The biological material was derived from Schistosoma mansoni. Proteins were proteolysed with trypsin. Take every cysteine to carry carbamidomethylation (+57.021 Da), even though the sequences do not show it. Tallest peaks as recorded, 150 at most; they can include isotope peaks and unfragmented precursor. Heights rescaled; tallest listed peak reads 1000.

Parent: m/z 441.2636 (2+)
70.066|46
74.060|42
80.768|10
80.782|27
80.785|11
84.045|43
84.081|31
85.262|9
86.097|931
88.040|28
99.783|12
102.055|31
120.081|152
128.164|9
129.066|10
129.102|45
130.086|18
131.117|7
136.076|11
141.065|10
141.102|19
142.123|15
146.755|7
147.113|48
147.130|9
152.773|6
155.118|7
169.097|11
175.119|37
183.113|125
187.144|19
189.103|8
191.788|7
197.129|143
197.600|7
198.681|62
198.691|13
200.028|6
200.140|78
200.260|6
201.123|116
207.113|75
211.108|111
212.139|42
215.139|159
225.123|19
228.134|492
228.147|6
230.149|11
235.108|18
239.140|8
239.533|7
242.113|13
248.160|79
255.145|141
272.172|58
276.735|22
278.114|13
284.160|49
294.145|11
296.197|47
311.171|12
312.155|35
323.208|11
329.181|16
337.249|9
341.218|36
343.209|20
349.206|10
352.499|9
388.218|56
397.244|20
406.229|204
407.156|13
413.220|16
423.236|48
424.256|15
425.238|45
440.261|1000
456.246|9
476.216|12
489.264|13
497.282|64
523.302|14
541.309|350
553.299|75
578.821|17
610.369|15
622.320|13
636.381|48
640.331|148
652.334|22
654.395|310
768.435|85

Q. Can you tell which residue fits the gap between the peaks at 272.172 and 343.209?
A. Delta = 71.037; match: alanine (A) (residue mass 71.037).

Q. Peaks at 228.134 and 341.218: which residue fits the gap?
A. Observed difference: 113.084. Matching residue: leucine or isoleucine (L/I). Residue mass: 113.084.

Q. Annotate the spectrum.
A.
ion	m/z
immonium P	70.066
immonium T	74.060
immonium L/I	86.097
internal-PA-CO	141.102
internal-PA	169.097
y1	175.119
internal-LT-CO	187.144
internal-LT-H2O	197.129
a2	200.140
b2-NH3	211.108
internal-LT	215.139
b2	228.134
y2-NH3	255.145
y2	272.172
internal-NLT-H2O	311.171
b3-H2O	323.208
internal-NLT	329.181
b3	341.218
y3	343.209
y4-NH3	423.236
b4-H2O	424.256
b4-NH3	425.238
y5-H2O	523.302
y5	541.309
y6-H2O	636.381
y6	654.395
y7	768.435

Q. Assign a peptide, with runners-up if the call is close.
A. LNLTPAPR, 99%
Looks chimeric with: ELSFGTTK, 2+, precursor 441.73. Ions: y1 147.113, y2 248.160, y3 349.206, y4 406.229, y5 553.299, y6 640.331